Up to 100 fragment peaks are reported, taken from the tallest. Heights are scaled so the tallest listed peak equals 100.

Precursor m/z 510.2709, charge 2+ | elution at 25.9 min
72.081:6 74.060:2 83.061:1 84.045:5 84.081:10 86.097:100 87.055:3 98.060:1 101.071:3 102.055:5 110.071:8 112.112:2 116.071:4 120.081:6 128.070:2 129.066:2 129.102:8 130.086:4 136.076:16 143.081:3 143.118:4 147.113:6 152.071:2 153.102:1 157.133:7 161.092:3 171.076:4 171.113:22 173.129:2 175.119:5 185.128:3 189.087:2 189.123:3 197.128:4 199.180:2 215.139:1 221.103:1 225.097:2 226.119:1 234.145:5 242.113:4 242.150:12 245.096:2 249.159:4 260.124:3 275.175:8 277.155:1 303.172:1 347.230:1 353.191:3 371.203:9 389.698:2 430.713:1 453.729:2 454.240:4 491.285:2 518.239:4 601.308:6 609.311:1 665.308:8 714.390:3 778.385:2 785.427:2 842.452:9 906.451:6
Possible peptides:
  IGALFM(ox)HSK | 99%
Mods: oxidation on M6; Calculated monoisotopic mass: 1018.5270 Da; Mass error: +0.3 ppm; Matched intensity: 70%; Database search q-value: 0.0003; Species: Saccharomyces cerevisiae; Observed mass: 1018.527 Da
Fragment matches: 84.081 = immonium K-NH3; 86.097 = immonium L/I; 101.071 = internal-GA-CO; 110.071 = immonium H; 120.081 = immonium F; 129.066 = internal-GA; 129.102 = y1-H2O; 130.086 = y1-NH3; 143.118 = a2; 147.113 = y1; 153.102 = b2-H2O; 157.133 = internal-AL-CO; 171.113 = b2; 185.128 = internal-AL; 225.097 = internal-HS; 234.145 = y2; 242.150 = b3; 353.191 = y3-H2O; 371.203 = y3; 389.698 = y6++; 453.729 = y8++; 454.240 = y4-CH4SO; 518.239 = y4; 601.308 = y5-CH4SO; 665.308 = y5; 714.390 = y6-CH4SO; 778.385 = y6; 785.427 = y7-CH4SO; 842.452 = y8-CH4SO; 906.451 = y8

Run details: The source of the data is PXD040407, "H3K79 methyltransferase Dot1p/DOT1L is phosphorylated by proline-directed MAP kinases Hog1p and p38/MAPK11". The sample material stems from Saccharomyces cerevisiae. Recorded for this sample: material: purified Dot1p protein (gel band). The digestion used trypsin. Measured on Q Exactive HF.